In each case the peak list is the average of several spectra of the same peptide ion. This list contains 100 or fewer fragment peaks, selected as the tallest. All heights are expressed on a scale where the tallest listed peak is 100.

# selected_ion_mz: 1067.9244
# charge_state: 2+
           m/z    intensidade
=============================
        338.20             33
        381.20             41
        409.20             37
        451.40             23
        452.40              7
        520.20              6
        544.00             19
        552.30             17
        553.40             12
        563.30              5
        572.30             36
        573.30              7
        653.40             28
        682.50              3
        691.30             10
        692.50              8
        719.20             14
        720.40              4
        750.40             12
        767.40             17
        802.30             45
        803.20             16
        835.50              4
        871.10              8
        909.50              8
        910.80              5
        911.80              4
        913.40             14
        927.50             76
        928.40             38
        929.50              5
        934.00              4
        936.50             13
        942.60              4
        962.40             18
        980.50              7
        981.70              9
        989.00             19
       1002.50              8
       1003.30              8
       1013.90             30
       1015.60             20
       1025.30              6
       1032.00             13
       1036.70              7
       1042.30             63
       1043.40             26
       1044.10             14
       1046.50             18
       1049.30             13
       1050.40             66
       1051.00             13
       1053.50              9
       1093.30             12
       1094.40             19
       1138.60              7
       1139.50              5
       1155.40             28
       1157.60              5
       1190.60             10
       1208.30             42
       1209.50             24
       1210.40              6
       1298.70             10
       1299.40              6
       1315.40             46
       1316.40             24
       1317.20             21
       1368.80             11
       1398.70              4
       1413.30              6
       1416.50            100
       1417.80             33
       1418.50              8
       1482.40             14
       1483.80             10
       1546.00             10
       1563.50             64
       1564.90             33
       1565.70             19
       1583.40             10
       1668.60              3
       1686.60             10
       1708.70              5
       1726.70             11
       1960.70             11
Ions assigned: 451.40 is y3, 552.30 is y4, 653.40 is y5, 767.40 is y6, 927.50 is y7, 1042.30 is y8, 1155.40 is y9, 1315.40 is y10, 1416.50 is y11, 1563.50 is y12, 1726.70 is y13, 338.20 is b3, 409.20 is b4, 572.30 is b5, 719.20 is b6, 980.50 is b8, 1093.30 is b9, 1208.30 is b10, 1482.40 is b12, 1583.40 is b13, 1960.70 is b16, 750.40 is y6-NH3, 909.50 is y7-H2O, 1025.30 is y8-NH3, 1138.60 is y9-NH3, 1398.70 is y11-H2O, 1708.70 is y13-H2O, 802.30 is b7-H2O, 962.40 is b8-H2O, 381.20 is a4, 691.30 is a6, 452.40 is y3 iso1, 573.30 is b5 iso1, 803.20 is b7-H2O iso1, 928.40 is y7 iso1, 1043.40 is y8 iso1, 1139.50 is y9-NH3 iso1, 1209.50 is b10 iso1, 1316.40 is y10 iso1
Putative peptide: C(pyrocam)HGAYFTC(cam)IDC(cam)NTTFER [99%]
Calculated monoisotopic mass: 2133.8343 Da | Intensity explained: 63% | From protein: UPF0743 protein C215.06c (SPBC215.06c, O94311) | Protein positions: 25-41 | Order not fixed by the main ion series: C1-G3, F15-E16

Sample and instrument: Derived from Schizosaccharomyces pombe. Precursor fragmentation: CID. Low-resolution MS/MS; allow 0.5 m/z on fragment masses.